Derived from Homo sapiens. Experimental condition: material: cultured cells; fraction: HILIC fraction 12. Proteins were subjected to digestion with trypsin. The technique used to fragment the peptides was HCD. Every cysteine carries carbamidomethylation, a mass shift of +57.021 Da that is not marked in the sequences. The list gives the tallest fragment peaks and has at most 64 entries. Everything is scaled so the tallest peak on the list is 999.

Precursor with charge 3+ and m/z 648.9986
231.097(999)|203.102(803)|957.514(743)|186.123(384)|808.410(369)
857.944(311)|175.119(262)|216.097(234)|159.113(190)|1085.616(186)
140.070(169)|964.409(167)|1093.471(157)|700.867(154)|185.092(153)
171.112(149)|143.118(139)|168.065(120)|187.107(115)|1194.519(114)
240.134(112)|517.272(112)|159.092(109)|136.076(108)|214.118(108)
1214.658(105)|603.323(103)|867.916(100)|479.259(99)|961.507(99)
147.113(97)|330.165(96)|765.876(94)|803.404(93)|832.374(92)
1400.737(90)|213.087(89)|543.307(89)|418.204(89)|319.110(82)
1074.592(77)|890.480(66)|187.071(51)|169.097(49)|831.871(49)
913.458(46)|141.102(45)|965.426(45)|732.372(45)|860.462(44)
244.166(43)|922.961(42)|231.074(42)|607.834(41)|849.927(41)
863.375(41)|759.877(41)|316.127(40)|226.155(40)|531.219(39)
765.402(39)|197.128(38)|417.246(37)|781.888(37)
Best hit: TEVSQWEKPKEWLER (99%)
Modifications: none
Formula: C88H133N23O27
Monoisotopic mass: 1943.9741 Da
Bond coverage: 11 of 14
Measured neutral mass: 1943.974 Da
Stretches of unproven order: T1-E2, S4-Q5, L13-E14
Peak labels: 159.092: immonium W, 159.113: internal-VS-28, 169.097: internal-VS-18, 175.119: y1, 187.107: internal-VS, 203.102: a2, 213.087: b2-18, 216.097: internal-SQ, 226.155: internal-KP, 231.097: b2, 316.127: internal-WE, 330.165: b3, 417.246: y3, 479.259: y7^2, 531.219: internal-SQWE, 543.307: y8^2, 603.323: y4, 607.834: y9^2, 700.867: y10^2, 732.372: y5, 808.410: y12^2, 857.944: y13^2, 860.462: y6, 913.458: y14-18^2, 957.514: y7, 1085.616: y8, 1214.658: y9, 1400.737: y10